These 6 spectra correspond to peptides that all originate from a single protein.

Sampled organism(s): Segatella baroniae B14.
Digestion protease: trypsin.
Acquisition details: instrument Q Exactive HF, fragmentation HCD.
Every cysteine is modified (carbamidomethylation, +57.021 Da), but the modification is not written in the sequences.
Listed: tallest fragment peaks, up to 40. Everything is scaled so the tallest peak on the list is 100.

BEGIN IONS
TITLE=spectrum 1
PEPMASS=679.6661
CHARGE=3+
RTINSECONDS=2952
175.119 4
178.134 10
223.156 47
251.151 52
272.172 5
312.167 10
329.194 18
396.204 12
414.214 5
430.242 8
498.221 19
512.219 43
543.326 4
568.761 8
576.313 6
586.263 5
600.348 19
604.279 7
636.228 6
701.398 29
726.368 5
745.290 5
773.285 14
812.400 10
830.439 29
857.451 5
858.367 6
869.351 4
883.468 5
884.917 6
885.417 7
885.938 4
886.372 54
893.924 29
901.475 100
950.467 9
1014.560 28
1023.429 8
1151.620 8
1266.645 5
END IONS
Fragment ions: 175.119 y1, 223.156 a2, 251.151 b2, 312.167 y3-NH3, 329.194 y3, 396.204 b3-H2O, 414.214 b3, 430.242 y4, 512.219 b9(2+), 543.326 y5, 568.761 b10(2+), 576.313 y11(2+), 586.263 b5, 600.348 y6, 604.279 b11(2+), 701.398 y7, 726.368 y14(2+), 830.439 y8, 869.351 b8-NH3, 883.468 y9-H2O, 884.917 y17-H2O(2+), 885.417 y17-NH3(2+), 886.372 b8, 893.924 y17(2+), 901.475 y9, 950.467 y18(2+), 1014.560 y10, 1023.429 b9, 1151.620 y11, 1266.645 y12
Peptide call: HLYGDNADHIAETGLTPGR
Match probability: 0.99

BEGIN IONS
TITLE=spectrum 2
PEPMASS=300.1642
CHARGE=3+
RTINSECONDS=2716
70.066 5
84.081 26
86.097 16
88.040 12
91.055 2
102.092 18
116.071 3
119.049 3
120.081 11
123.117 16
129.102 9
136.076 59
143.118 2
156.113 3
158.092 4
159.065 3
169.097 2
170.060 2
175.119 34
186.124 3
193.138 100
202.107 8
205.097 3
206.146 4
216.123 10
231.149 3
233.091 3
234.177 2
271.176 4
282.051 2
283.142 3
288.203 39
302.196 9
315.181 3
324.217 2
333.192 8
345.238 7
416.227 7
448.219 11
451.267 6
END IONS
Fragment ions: 84.081 imm K-NH3, 86.097 imm L/I, 88.040 imm D, 120.081 imm F, 136.076 imm Y, 158.092 y1-NH3, 169.097 b2-NH3, 175.119 y1, 186.124 b2, 205.097 internal GF, 271.176 y2-NH3, 288.203 y2, 315.181 b3-H2O, 333.192 b3, 448.219 b4, 451.267 y3
Peptide call: KGFDYLR
Match probability: 0.99

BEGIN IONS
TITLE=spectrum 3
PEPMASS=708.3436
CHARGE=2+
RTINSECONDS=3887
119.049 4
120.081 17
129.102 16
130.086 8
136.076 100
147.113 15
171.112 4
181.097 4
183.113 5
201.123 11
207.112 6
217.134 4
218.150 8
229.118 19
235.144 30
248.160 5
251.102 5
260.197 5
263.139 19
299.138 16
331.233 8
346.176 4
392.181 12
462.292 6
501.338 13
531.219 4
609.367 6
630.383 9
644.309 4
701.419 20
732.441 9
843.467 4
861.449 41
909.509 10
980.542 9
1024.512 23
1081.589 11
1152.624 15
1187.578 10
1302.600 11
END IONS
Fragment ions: 129.102 y1-H2O, 130.086 y1-NH3, 136.076 imm Y, 147.113 y1, 171.112 internal GL, 201.123 a2, 218.150 y2, 229.118 b2, 331.233 y3, 392.181 b3, 501.338 y5, 630.383 y6, 701.419 y7, 861.449 y8, 1024.512 y9, 1187.578 y10, 1302.600 y11
Peptide call: IDYYCAEGLLAK
Match probability: 0.99
Apparently also in the isolation window: VYATASNVFTITK (2+), giving 248.160 y2, 263.139 b2, 462.292 y4, 909.509 y8, 980.542 y9, 1081.589 y10, 1152.624 y11

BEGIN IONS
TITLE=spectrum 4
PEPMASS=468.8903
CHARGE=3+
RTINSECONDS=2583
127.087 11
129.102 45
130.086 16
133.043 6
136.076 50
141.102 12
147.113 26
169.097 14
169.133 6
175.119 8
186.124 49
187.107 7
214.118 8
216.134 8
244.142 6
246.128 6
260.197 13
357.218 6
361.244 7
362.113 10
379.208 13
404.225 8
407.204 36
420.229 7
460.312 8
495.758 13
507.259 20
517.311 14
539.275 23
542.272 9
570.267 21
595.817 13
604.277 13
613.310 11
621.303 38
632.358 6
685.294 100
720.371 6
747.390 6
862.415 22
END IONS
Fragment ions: 129.102 y1-H2O, 130.086 y1-NH3, 133.043 imm C(cam), 136.076 imm Y, 147.113 y1, 186.124 internal VN-CO, 214.118 internal VN, 244.142 b2, 260.197 y2, 362.113 internal NSC, 379.208 a3, 407.204 b3, 420.229 y3, 507.259 y4, 542.272 a4, 570.267 b4, 604.277 y5-NH3, 621.303 y5, 685.294 b5, 720.371 y6
Peptide call: RSYYDVNSCIK
Match probability: 0.99

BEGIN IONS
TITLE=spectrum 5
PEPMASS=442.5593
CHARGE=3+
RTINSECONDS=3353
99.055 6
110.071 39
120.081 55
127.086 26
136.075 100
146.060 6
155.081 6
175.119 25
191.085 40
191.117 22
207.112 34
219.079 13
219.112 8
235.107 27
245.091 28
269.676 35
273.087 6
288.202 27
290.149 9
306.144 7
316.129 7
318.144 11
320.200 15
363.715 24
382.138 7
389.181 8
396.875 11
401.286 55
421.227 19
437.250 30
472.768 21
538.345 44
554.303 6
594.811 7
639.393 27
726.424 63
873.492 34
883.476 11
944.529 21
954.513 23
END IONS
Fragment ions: 110.071 imm H, 120.081 imm F, 136.075 imm Y, 155.081 b2-CH4SO, 175.119 y1, 191.085 a2, 191.117 internal AF-CO, 207.112 internal AY-CO, 219.079 b2, 219.112 internal AF, 235.107 internal AY, 269.676 y4(2+), 288.202 y2, 306.144 internal AYA, 318.144 b3-CH4SO, 320.200 y5(2+), 363.715 y6(2+), 382.138 b3, 389.181 b4-CH4SO, 401.286 y3, 421.227 p-CH4SO(3+), 437.250 y7(2+), 472.768 y8(2+), 538.345 y4, 554.303 y9(2+), 639.393 y5, 726.424 y6, 873.492 y7, 944.529 y8
Peptide call: M[Oxidation]AYAFSTHILR
Match probability: 0.99

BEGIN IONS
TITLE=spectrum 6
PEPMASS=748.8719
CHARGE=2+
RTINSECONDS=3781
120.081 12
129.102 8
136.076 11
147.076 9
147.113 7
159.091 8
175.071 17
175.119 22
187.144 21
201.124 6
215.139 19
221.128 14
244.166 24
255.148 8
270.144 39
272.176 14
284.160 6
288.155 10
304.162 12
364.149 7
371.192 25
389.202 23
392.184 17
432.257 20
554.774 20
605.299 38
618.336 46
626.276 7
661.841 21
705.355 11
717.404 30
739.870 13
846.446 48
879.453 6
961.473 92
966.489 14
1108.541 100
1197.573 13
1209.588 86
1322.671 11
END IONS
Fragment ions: 120.081 imm F, 147.076 a2, 159.091 imm W, 175.071 b2, 175.119 y1, 187.144 internal LT-CO, 201.124 internal SL, 215.139 internal LT, 270.144 b3-H2O, 288.155 b3, 304.162 y2, 364.149 internal TFD, 371.192 b4-H2O, 389.202 b4, 432.257 y3, 554.774 y8(2+), 605.299 y9(2+), 618.336 y4, 661.841 y10(2+), 705.355 y11(2+), 717.404 y5, 739.870 p-H2O(2+), 846.446 y6, 961.473 y7, 1108.541 y8, 1209.588 y9, 1322.671 y10
Peptide call: SSLTFDEVWKER
Match probability: 0.99

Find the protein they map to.
Putative lipoprotein (PBR_0364, D8DY15).

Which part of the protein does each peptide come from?
IDYYCAEGLLAK (202-213), KGFDYLR (357-363), HLYGDNADHIAETGLTPGR (389-407), MAYAFSTHILR (408-418), SSLTFDEVWKER (462-473), RSYYDVNSCIK (490-500).

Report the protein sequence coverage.
Coverage 12% (72/585 residues).